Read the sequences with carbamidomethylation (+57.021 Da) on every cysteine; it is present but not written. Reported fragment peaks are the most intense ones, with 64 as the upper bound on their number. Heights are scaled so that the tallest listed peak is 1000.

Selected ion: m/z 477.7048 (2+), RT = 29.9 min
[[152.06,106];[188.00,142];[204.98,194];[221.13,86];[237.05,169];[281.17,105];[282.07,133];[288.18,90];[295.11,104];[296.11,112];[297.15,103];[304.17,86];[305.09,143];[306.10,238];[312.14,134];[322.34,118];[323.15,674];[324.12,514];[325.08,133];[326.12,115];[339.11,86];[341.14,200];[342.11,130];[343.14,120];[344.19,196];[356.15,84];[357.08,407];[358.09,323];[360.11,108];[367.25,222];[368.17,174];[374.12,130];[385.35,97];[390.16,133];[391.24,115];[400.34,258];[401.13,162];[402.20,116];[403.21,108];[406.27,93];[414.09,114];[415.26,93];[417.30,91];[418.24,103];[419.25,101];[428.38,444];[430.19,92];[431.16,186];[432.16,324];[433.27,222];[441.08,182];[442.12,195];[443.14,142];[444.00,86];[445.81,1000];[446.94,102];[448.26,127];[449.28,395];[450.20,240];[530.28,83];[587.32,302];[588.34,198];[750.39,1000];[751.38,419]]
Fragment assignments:
mz,ion
367.25,y3+ +GYK
530.28,y4+ +Y
587.32,y5+ +G
750.39,y6+ +Y
449.28,y7++ +M[+15.9949]
368.17,b3+ +GM[+15.9949]Y
751.38,y6+ 13C
Suggested sequence: GM[+15.9949]YGYGYK (0.99)
Molecular formula: C44H59N9O13S
Theoretical neutral mass: 953.3953 Da
Bond coverage: 5 of 7
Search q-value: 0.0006
From protein: Probable eukaryotic initiation factor 4A (TCDM_08391, V5ASE8)
Location: 37-44
Precursor neutral mass: 953.395 Da

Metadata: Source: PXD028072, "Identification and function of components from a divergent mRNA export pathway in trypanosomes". Species: Trypanosoma cruzi Dm28c. Sample conditions: strain: Dm28c; treatment: pull-down bait TceIF4AIII. The proteins were cleaved with trypsin. MS used: LTQ Orbitrap XL ETD. MS2 resolution: low (0.5 m/z tolerance).